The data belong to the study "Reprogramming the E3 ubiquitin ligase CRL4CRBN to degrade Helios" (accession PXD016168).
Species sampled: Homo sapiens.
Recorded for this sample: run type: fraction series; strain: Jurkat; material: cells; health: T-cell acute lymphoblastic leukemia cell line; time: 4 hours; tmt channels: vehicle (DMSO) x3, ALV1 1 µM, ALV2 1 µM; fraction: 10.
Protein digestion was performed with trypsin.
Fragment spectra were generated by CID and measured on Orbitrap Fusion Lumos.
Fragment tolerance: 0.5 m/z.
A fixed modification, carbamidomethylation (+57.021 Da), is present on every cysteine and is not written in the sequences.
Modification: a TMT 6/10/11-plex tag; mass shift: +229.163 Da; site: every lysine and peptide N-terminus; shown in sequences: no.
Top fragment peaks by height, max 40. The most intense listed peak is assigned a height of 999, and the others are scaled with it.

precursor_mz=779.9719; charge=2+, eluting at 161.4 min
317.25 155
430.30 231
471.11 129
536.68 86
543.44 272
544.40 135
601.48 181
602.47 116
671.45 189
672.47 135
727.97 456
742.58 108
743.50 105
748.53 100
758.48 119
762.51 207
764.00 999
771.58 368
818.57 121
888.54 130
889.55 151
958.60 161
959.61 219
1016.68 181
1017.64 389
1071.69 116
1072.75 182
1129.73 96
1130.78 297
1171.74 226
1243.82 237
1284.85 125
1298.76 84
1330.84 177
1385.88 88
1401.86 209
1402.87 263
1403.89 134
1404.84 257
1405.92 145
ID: SLIQASELVLTR - very high, 99%
Modified residues: only the fixed ones
Matched intensity: 23%
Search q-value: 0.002
Protein: KICSTOR complex protein kaptin (KPTN, Q9Y664)
Organism: Homo sapiens
Measured neutral mass: 1557.929 Da
Specificity: one end was not made by the enzyme
Order taken from the database: S6-E7, V9-R12
Assigned peaks:
317.25 155 b1
430.30 231 b2
471.11 129 n/a
536.68 86 n/a
543.44 272 b3
544.40 135 n/a
601.48 181 y5
602.47 116 n/a
671.45 189 b4
672.47 135 n/a
727.97 456 n/a
742.58 108 b5
743.50 105 n/a
748.53 100 n/a
758.48 119 n/a
762.51 207 n/a
764.00 999 n/a
771.58 368 n/a
818.57 121 n/a
888.54 130 y8
889.55 151 n/a
958.60 161 b7
959.61 219 n/a
1016.68 181 y9
1017.64 389 n/a
1071.69 116 b8
1072.75 182 n/a
1129.73 96 y10
1130.78 297 n/a
1171.74 226 n/a
1243.82 237 n/a
1284.85 125 n/a
1298.76 84 n/a
1330.84 177 n/a
1385.88 88 n/a
1401.86 209 n/a
1402.87 263 n/a
1403.89 134 n/a
1404.84 257 n/a
1405.92 145 n/a